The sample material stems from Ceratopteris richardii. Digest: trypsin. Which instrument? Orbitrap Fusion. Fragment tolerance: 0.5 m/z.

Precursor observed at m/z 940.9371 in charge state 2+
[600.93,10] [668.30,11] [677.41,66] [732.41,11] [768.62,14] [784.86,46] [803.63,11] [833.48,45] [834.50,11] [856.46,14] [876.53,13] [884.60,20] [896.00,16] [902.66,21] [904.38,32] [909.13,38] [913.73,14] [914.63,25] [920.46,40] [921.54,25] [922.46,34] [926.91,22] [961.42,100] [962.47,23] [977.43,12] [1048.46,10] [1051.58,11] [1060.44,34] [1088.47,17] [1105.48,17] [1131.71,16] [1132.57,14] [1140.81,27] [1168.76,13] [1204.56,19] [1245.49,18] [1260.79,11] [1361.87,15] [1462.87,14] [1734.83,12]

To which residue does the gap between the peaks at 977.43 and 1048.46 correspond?
The observed gap, 71.03, agrees with the residue mass of alanine (A), 71.04.

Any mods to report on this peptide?
Yes. On the peptide: oxidation on M1.

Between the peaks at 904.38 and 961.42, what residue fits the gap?
The spacing of 57.04 matches glycine (G), whose residue mass is 57.02.

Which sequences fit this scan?
#1 M[+15.9949]VGESTEAVGAGVGGGSSNAK (prob. 99%)

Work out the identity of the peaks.
677.41,y8
732.41,b7-H2O
833.48,y10
834.50,y10 isotope
904.38,y11
920.46,b9
921.54,b9 isotope
961.42,y12
962.47,y12 isotope
977.43,b10
1048.46,b11
1060.44,y13
1105.48,b12
1131.71,y14
1132.57,y14 isotope
1204.56,b13
1260.79,y15
1361.87,y16
1462.87,b17
1734.83,b20

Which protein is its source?
Uncharacterized protein (KP509_02G041000, A0A8T2VC86), residues 231 to 251; number of other genes with the same peptide: 2.

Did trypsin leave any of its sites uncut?
No.

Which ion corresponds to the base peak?
mz=961.42; ion=y12; description=the last 12 residues (GAGVGGGSSNAK), charge 1+

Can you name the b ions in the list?
b9, b10, b11, b12, b13, b17 and b20.